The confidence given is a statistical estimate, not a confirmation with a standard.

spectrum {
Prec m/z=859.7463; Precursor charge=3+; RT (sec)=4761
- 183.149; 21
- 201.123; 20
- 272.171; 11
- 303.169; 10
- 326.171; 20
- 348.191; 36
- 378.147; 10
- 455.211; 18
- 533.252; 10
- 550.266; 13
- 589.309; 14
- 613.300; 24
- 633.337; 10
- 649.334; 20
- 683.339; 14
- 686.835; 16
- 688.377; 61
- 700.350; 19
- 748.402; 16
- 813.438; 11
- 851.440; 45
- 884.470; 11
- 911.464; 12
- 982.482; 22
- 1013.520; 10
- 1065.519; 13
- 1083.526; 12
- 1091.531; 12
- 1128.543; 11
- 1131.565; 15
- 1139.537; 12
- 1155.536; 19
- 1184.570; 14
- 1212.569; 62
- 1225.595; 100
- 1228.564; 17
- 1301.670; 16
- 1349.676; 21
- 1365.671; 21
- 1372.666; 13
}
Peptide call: RGFEVVYMTEPIDEYVVQQM[Oxidation]K [99%]
Elemental formula: C115H177N27O36S2 | Calculated monoisotopic mass: 2576.2291 Da | Matched intensity: 51% | Backbone bonds with an ion: 11 of 20 | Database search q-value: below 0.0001 | Residues the ladder does not order: R1-V5, P11-I12, D13-E14, Q18-K21
Fragment assignments: 1212.57 [b10], 688.38 [b6], 851.44 [b7], 982.48 [b8], 1365.67 [y11], 649.33 [y5], 326.17 [int(PID)], 1155.54 [y9], 455.21 [int(EPID)], 1301.67 [y11-CH4SO], 748.40 [y6], 683.34 [y11²⁺], 1184.57 [a10], 589.31 [b5], 1065.52 [b9-H2O], 550.27 [y4], 911.46 [y7], 1083.53 [b9], 1091.53 [y9-CH4SO]

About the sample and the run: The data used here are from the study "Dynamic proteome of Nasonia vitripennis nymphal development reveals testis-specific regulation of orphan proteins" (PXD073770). The sample was obtained from Nasonia vitripennis. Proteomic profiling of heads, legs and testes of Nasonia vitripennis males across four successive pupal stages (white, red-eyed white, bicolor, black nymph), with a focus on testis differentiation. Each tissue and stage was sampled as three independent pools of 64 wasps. The proteins underwent trypsin digestion. Instrument used: Q Exactive HF.